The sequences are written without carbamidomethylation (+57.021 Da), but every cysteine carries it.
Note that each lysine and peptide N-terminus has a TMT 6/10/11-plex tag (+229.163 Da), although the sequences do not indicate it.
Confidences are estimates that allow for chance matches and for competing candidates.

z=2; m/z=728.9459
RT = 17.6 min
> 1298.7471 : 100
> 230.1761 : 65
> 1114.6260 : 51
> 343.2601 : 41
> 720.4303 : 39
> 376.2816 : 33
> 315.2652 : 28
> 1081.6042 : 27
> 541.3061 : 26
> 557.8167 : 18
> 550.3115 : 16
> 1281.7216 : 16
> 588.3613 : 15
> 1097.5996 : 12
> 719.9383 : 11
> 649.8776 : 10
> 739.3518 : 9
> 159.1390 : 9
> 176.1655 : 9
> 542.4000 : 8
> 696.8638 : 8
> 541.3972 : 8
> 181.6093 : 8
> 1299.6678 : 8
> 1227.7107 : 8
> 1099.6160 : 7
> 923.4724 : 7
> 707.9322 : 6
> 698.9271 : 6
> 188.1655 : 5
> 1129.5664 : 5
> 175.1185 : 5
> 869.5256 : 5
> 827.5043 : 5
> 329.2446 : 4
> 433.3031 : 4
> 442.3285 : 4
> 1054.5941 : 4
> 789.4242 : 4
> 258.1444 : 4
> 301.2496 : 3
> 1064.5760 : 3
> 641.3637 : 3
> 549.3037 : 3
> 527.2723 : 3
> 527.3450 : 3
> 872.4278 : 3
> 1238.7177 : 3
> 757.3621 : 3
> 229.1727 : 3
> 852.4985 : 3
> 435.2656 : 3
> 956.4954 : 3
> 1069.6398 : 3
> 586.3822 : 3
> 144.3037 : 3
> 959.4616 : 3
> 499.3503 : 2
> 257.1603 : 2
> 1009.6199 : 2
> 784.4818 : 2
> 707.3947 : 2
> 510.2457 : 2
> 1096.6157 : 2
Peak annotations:
a1	315.27
b1	343.26
y1	376.28
b5^2	435.27
a3	499.35
internal-PSWR	527.27
b3	527.35
b7^2	541.31
y7-NH3^2	549.30
y7^2	557.82
y3	588.36
p-H2O^2	719.94
p-NH3^2	720.43
internal-PSWRPD	739.35
b5-NH3	852.50
b5	869.53
b7-NH3	1064.58
b7	1081.60
y7-H2O	1096.62
y7-NH3	1097.60
y7	1114.63
Sequence: LPSWRPDK (0.85)
Elemental formula: C62[13C]8H111N15[15N]2O16; Error: +11.6 ppm; Explained intensity: 47%; Bond coverage: 4 of 7; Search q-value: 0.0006

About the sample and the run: Sample source (organism): Escherichia coli. Sample details: strain: DH5-alpha; material: cell lysate digest; medium: LB broth. Protein digestion was performed with trypsin. Fragmentation: HCD; instrument: Orbitrap Fusion.